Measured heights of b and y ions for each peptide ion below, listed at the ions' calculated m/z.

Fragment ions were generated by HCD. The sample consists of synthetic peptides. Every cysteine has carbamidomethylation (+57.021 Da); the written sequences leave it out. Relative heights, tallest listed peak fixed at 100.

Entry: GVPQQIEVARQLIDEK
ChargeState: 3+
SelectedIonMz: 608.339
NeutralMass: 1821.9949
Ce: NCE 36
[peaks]
m/z:147.11 rel:86 ann:y(1);
m/z:157.10 rel:16 ann:b(2);
m/z:276.16 rel:100 ann:y(2);
m/z:391.18 rel:35 ann:y(3);
m/z:504.27 rel:10 ann:y(4);
m/z:536.31 rel:12 ann:y(9)++;
m/z:600.83 rel:14 ann:y(10)++;
m/z:617.35 rel:9 ann:y(5);
m/z:657.37 rel:26 ann:y(11)++;
m/z:721.40 rel:60 ann:y(12)++;
m/z:785.43 rel:32 ann:y(13)++;
m/z:833.96 rel:27 ann:y(14)++;
m/z:972.55 rel:25 ann:y(8);
m/z:1071.62 rel:10 ann:y(9);
m/z:1200.66 rel:27 ann:y(10);
m/z:1313.74 rel:11 ann:y(11)

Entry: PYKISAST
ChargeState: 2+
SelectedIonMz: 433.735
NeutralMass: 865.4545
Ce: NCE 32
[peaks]
m/z:120.07 rel:100 ann:y(1);
m/z:207.10 rel:50 ann:y(2);
m/z:261.12 rel:35 ann:b(2);
m/z:295.17 rel:2 ann:b(5)++;
m/z:330.69 rel:5 ann:b(6)++;
m/z:374.21 rel:9 ann:b(7)++;
m/z:389.22 rel:32 ann:b(3);
m/z:478.25 rel:6 ann:y(5);
m/z:502.30 rel:18 ann:b(4);
m/z:589.33 rel:15 ann:b(5);
m/z:606.35 rel:33 ann:y(6);
m/z:660.37 rel:15 ann:b(6);
m/z:747.40 rel:10 ann:b(7);
m/z:769.41 rel:34 ann:y(7)

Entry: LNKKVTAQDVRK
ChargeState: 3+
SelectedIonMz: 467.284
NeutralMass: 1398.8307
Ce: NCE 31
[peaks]
m/z:147.11 rel:68 ann:y(1);
m/z:201.64 rel:5 ann:y(3)++;
m/z:228.13 rel:32 ann:b(2);
m/z:303.21 rel:7 ann:y(2);
m/z:323.19 rel:8 ann:y(5)++;
m/z:342.72 rel:7 ann:b(6)++;
m/z:356.23 rel:7 ann:b(3);
m/z:358.71 rel:8 ann:y(6)++;
m/z:378.24 rel:7 ann:b(7)++;
m/z:402.28 rel:77 ann:y(3);
m/z:409.23 rel:22 ann:y(7)++;
m/z:458.76 rel:15 ann:y(8)++;
m/z:499.79 rel:13 ann:b(9)++;
m/z:517.31 rel:62 ann:y(4);
m/z:522.81 rel:63 ann:y(9)++;
m/z:627.37 rel:32 ann:b(11)++;
m/z:643.88 rel:100 ann:y(11)++;
m/z:645.37 rel:45 ann:y(5);
m/z:716.40 rel:27 ann:y(6);
m/z:817.45 rel:35 ann:y(7);
m/z:916.52 rel:28 ann:y(8);
m/z:1044.62 rel:12 ann:y(9)

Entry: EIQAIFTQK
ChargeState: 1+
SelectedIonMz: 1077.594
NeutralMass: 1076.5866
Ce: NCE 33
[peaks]
m/z:147.11 rel:5 ann:y(1);
m/z:243.13 rel:6 ann:b(2);
m/z:275.17 rel:12 ann:y(2);
m/z:371.19 rel:58 ann:b(3);
m/z:376.22 rel:36 ann:y(3);
m/z:442.23 rel:100 ann:b(4);
m/z:523.29 rel:58 ann:y(4);
m/z:555.31 rel:23 ann:b(5);
m/z:636.37 rel:18 ann:y(5);
m/z:702.38 rel:6 ann:b(6);
m/z:707.41 rel:15 ann:y(6);
m/z:803.43 rel:2 ann:b(7);
m/z:835.47 rel:6 ann:y(7);
m/z:948.55 rel:1 ann:y(8)

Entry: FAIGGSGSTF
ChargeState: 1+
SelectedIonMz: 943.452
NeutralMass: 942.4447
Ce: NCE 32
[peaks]
m/z:166.09 rel:19 ann:y(1);
m/z:219.11 rel:100 ann:b(2);
m/z:267.13 rel:68 ann:y(2);
m/z:332.20 rel:13 ann:b(3);
m/z:389.22 rel:17 ann:b(4);
m/z:446.24 rel:10 ann:b(5);
m/z:498.22 rel:6 ann:y(5);
m/z:533.27 rel:9 ann:b(6);
m/z:555.24 rel:18 ann:y(6);
m/z:590.29 rel:11 ann:b(7);
m/z:612.26 rel:32 ann:y(7);
m/z:677.33 rel:8 ann:b(8);
m/z:725.35 rel:22 ann:y(8);
m/z:778.37 rel:6 ann:b(9)

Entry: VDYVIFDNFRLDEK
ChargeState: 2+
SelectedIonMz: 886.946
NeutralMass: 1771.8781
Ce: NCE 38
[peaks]
m/z:147.11 rel:5 ann:y(1);
m/z:215.10 rel:38 ann:b(2);
m/z:276.16 rel:8 ann:y(2);
m/z:378.17 rel:100 ann:b(3);
m/z:391.18 rel:3 ann:y(3);
m/z:477.23 rel:11 ann:b(4);
m/z:504.27 rel:5 ann:y(4);
m/z:592.29 rel:3 ann:y(9)++;
m/z:660.37 rel:5 ann:y(5);
m/z:807.44 rel:7 ann:y(6);
m/z:921.48 rel:34 ann:y(7);
m/z:1036.51 rel:20 ann:y(8);
m/z:1183.57 rel:51 ann:y(9);
m/z:1296.66 rel:41 ann:y(10);
m/z:1395.73 rel:8 ann:y(11);
m/z:1497.74 rel:3 ann:b(12);
m/z:1558.79 rel:3 ann:y(12)

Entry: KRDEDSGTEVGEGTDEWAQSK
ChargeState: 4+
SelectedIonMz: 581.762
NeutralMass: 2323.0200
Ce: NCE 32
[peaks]
m/z:147.11 rel:18 ann:y(1);
m/z:234.14 rel:48 ann:y(2);
m/z:310.16 rel:7 ann:y(5)++;
m/z:322.65 rel:5 ann:b(5)++;
m/z:362.20 rel:29 ann:y(3);
m/z:366.17 rel:7 ann:b(6)++;
m/z:394.68 rel:3 ann:b(7)++;
m/z:400.23 rel:6 ann:b(3);
m/z:433.24 rel:100 ann:y(4);
m/z:445.20 rel:13 ann:b(8)++;
m/z:482.72 rel:3 ann:y(8)++;
m/z:487.89 rel:5 ann:b(14)+++;
m/z:509.73 rel:98 ann:b(9)++;
m/z:511.23 rel:8 ann:y(9)++;
m/z:559.26 rel:44 ann:b(10)++;
m/z:587.77 rel:40 ann:b(11)++;
m/z:619.32 rel:95 ann:y(5);
m/z:631.27 rel:6 ann:b(17)+++;
m/z:644.30 rel:19 ann:b(5);
m/z:652.29 rel:46 ann:b(12)++;
m/z:680.80 rel:27 ann:b(13)++;
m/z:731.33 rel:18 ann:b(6);
m/z:748.36 rel:41 ann:y(6);
m/z:788.35 rel:10 ann:b(7);
m/z:788.84 rel:37 ann:b(15)++;
m/z:853.36 rel:24 ann:b(16)++;
m/z:863.39 rel:50 ann:y(7);
m/z:889.40 rel:10 ann:b(8);
m/z:946.40 rel:5 ann:b(17)++;
m/z:964.44 rel:9 ann:y(8);
m/z:1018.44 rel:24 ann:b(9);
m/z:1021.46 rel:19 ann:y(9);
m/z:1117.51 rel:13 ann:b(10);
m/z:1174.53 rel:4 ann:b(11)

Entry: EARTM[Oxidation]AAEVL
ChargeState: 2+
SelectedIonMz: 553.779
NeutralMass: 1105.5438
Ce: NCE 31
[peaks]
m/z:132.10 rel:16 ann:y(1);
m/z:201.09 rel:6 ann:b(2);
m/z:231.17 rel:17 ann:y(2);
m/z:338.66 rel:9 ann:b(6)++;
m/z:374.18 rel:16 ann:b(7)++;
m/z:438.70 rel:8 ann:b(8)++;
m/z:605.27 rel:3 ann:b(5);
m/z:676.31 rel:14 ann:b(6);
m/z:747.35 rel:21 ann:b(7);
m/z:876.39 rel:100 ann:b(8);
m/z:975.46 rel:18 ann:b(9)

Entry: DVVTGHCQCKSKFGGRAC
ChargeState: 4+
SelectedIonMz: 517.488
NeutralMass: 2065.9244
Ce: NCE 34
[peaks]
m/z:179.05 rel:26 ann:y(1);
m/z:215.10 rel:53 ann:b(2);
m/z:250.09 rel:1 ann:y(2);
m/z:314.17 rel:4 ann:b(3);
m/z:334.15 rel:3 ann:y(6)++;
m/z:398.20 rel:5 ann:y(7)++;
m/z:441.72 rel:7 ann:y(8)++;
m/z:463.21 rel:3 ann:y(4);
m/z:486.88 rel:2 ann:y(12)+++;
m/z:505.76 rel:2 ann:y(9)++;
m/z:520.23 rel:25 ann:y(5);
m/z:532.57 rel:36 ann:y(13)+++;
m/z:551.58 rel:42 ann:y(14)+++;
m/z:585.26 rel:100 ann:y(15)+++;
m/z:585.78 rel:5 ann:y(10)++;
m/z:606.62 rel:2 ann:b(16)+++;
m/z:618.28 rel:97 ann:y(16)+++;
m/z:649.81 rel:4 ann:y(11)++;
m/z:651.31 rel:2 ann:y(17)+++;
m/z:667.30 rel:32 ann:y(6);
m/z:729.82 rel:20 ann:y(12)++;
m/z:795.39 rel:5 ann:y(7);
m/z:798.35 rel:3 ann:y(13)++;
m/z:826.86 rel:14 ann:y(14)++;
m/z:877.39 rel:5 ann:y(15)++;
m/z:882.43 rel:6 ann:y(8)